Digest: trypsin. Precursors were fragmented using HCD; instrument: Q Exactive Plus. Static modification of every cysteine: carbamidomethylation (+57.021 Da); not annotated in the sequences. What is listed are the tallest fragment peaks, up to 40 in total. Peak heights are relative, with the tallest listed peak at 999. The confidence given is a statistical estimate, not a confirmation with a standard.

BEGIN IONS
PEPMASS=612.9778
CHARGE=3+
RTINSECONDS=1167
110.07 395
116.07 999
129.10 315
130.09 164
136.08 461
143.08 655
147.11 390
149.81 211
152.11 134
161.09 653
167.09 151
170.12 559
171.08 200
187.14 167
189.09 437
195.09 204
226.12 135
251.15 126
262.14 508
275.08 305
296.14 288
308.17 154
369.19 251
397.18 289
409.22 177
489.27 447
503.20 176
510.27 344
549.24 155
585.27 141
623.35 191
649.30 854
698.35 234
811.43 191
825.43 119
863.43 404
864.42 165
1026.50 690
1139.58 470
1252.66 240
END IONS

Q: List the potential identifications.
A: STTTGHLIYK[+86.0368]CGGIDK
ID confidence: fairly high, 90%

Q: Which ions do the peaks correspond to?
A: {"147.11": "y1", "262.14": "y2", "489.27": "y5", "649.30": "y6", "863.43": "y7", "1026.50": "y8", "1139.58": "y9", "1252.66": "y10", "189.09": "b2", "585.27": "b6", "698.35": "b7", "811.43": "b8", "129.10": "y1-H2O", "130.09": "y1-NH3", "171.08": "b2-H2O", "161.09": "a2", "167.09": "GH-CO internal", "195.09": "GH internal", "251.15": "HL internal", "275.08": "CGG internal", "296.14": "TGH internal", "308.17": "GHL internal", "397.18": "TTGH internal", "409.22": "TGHL internal", "110.07": "H immonium", "136.08": "Y immonium"}

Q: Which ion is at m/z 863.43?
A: The peak at m/z 863.43 is y7: the last 7 residues (KCGGIDK), charge 1+.

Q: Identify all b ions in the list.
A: b2, b6, b7 and b8.